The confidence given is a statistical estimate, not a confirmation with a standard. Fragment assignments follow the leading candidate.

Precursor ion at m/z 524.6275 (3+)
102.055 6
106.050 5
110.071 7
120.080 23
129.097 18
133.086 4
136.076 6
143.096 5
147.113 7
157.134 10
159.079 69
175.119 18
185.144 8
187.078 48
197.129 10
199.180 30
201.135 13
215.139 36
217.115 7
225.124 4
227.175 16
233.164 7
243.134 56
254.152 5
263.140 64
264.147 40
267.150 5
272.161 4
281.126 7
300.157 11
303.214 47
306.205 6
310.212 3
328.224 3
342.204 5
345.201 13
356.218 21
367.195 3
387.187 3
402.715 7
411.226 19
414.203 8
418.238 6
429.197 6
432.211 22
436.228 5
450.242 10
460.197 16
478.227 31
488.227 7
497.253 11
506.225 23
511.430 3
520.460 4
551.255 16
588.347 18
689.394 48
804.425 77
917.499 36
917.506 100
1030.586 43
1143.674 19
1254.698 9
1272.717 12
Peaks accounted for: [(175.119, "y1"), (303.214, "y2"), (418.238, "y3"), (588.347, "y5"), (689.394, "y6"), (345.201, "y6^2"), (804.425, "y7"), (402.715, "y7^2"), (917.506, "y8"), (1030.586, "y9"), (1143.674, "y10"), (1272.717, "y11"), (300.157, "b3"), (429.197, "b4"), (1254.698, "y11-H2O"), (159.079, "a2"), (272.161, "a3"), (199.180, "int(LI-CO)"), (215.139, "int(LE-CO)"), (225.124, "int(LE-H2O)"), (227.175, "int(LI)"), (243.134, "int(LE)"), (342.204, "int(ILD)"), (356.218, "int(LEL)"), (387.187, "int(LDTG)"), (102.055, "imm E")]
Peptide: DALELILDTGIDKR (confidence 0.99)
Formula: C68H118N18O24
Intensity explained: 57%
Bond coverage: 10 of 13
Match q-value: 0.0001

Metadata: Proteolysis: trypsin.